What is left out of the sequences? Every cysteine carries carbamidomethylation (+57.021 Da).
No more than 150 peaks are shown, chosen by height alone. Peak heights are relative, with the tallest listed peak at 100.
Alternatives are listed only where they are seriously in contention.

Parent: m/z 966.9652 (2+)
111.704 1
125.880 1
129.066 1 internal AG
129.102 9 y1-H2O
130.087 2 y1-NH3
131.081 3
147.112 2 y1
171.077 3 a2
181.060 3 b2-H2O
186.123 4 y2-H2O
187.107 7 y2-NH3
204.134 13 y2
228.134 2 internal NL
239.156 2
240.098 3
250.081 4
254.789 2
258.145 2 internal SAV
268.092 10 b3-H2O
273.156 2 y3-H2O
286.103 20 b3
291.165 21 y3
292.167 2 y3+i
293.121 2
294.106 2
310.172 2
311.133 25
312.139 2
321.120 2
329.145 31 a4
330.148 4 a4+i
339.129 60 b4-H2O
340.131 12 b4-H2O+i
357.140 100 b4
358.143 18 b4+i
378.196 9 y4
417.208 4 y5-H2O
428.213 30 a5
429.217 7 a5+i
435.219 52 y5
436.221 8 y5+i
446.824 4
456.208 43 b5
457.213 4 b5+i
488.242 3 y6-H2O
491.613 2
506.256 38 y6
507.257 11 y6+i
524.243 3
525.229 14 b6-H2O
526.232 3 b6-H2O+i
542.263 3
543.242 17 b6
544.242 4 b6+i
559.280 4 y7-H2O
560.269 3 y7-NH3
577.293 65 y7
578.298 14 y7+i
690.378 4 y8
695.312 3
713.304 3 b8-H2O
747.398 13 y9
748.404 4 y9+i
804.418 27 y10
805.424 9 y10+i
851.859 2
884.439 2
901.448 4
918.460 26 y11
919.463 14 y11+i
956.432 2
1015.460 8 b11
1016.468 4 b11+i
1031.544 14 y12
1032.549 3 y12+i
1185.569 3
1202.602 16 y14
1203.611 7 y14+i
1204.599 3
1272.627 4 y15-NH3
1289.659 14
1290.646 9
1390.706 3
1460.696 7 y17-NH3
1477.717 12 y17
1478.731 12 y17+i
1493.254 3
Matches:
  [-17.0265]-QSSAVSTSGNLNGGIAAGSSGK | 99%
Mods: cyclisation to pyroglutamate on the N-terminus
Monoisotopic mass: 1931.9185 Da
Intensity explained: 89%
Cleavages seen: 17 of 21
Protein: Set1/Ash2 histone methyltransferase complex subunit ASH2 (ASH2L, Q9UBL3)
Protein positions: 273-294
Protein's organism: Homo sapiens
Order not shown by the fragments: Q1-S3, T7-S8, G9-N10

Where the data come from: Biological source: Homo sapiens. The proteins had been digested by trypsin. The method of fragmentation was HCD.